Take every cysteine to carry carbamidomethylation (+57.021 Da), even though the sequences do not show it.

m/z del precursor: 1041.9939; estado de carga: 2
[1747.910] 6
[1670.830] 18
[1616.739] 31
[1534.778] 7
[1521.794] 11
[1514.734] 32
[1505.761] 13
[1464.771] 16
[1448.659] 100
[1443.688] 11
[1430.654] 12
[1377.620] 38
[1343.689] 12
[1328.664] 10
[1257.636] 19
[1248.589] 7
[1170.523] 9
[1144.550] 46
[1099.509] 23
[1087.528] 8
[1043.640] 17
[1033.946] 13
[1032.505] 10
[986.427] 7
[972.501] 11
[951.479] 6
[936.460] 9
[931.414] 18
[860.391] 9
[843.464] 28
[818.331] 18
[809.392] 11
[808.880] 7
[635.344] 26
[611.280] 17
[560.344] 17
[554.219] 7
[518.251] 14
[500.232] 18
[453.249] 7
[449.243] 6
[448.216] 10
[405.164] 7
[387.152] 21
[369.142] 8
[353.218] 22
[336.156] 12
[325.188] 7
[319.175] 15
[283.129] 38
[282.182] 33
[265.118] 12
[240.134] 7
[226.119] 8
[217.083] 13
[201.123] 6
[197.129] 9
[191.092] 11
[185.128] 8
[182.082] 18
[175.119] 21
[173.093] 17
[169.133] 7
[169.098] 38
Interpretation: TDSTIIYTHTDEAPALATY (prob. 99%)
PTMs: none
Theoretical neutral mass: 2081.9793 Da
Mass error: -2.9 ppm
Bonds covered: 10 of 18
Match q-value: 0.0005
Protein: Isocitrate dehydrogenase [NADP] (icd2, A0ABY3ZAJ5)
Location: 2-20
Taxon: Streptomyces rimosus
Observed mass: 2081.973 Da
Ion assignments:
y1: 182.082
b2: 217.083
internal-APA: 240.134
y2-H2O: 265.118
internal-PAL: 282.182
y2: 283.129
y3-H2O: 336.156
internal-APAL: 353.218
b4-H2O: 387.152
b4: 405.164
y4-H2O: 449.243
b5-H2O: 500.232
b5: 518.251
y6: 635.344
b15(2+): 808.880
b9: 1032.505
b11: 1248.589
b12: 1377.620
b13-H2O: 1430.654
b13: 1448.659
b15: 1616.739

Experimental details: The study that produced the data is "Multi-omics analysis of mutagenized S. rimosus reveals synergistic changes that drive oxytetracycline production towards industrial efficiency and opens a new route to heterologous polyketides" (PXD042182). Organism: Streptomyces rimosus subsp. rimosus. The protease used was trypsin. The mass spectrometer was Q Exactive HF. Fragments with a clear isotope pattern were recalculated as singly charged ions.